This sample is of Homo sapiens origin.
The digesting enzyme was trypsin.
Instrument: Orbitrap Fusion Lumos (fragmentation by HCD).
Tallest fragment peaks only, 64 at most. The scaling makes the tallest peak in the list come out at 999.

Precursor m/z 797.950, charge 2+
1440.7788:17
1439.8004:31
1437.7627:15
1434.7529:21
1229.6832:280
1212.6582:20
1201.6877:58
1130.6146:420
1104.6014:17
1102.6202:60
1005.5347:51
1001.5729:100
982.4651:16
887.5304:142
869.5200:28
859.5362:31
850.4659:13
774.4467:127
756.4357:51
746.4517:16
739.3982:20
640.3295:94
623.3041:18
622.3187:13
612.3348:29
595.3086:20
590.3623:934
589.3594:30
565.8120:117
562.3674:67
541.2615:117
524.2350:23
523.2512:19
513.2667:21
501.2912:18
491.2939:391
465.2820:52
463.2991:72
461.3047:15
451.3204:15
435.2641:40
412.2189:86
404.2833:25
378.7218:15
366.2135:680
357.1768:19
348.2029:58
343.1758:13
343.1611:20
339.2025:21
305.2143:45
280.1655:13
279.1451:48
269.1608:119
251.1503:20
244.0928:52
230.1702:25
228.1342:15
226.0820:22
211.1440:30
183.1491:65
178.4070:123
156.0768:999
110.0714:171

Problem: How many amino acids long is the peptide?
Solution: 11 residues.

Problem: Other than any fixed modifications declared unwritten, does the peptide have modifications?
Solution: Yes, the peptide bears a TMTpro tag on the N-terminus.

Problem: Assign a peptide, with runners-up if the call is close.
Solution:
1. [+304.2071]-WVPSLNEVPLH, firm, 99%

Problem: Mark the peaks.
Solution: 156.0768 y1, 590.3623 b2, 366.2135 y3, 1130.6146 b7, 491.2939 b1, 1229.6832 b8, 110.0714 imm(H), 887.5304 b5, 774.4467 b4, 269.1608 y2, 541.2615 int PSLNE, 1001.5729 b6, 640.3295 int PSLNEV, 412.2189 int PSLN, 463.2991 a1, 562.3674 a2, 183.1491 int PL-CO, 1102.6202 a7, 348.2029 y3-H2O, 1201.6877 a8, 244.0928 int NE, 465.2820 y4, 756.4357 b4-H2O, 1005.5347 y9, 305.2143 cleaved tag, 859.5362 a5, 211.1440 int PL, 869.5200 b5-H2O, 226.0820 int NE-H2O, 343.1611 int NEV, 1212.6582 b8-NH3, 251.1503 y2-H2O, 357.1768 int LNE, 1104.6014 y10, 746.4517 a4, 228.1342 int LN

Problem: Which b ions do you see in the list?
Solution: b1, b2, b4, b5, b6, b7 and b8.

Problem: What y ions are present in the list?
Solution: y1, y2, y3, y4, y9 and y10.

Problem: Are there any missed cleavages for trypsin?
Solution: Zero.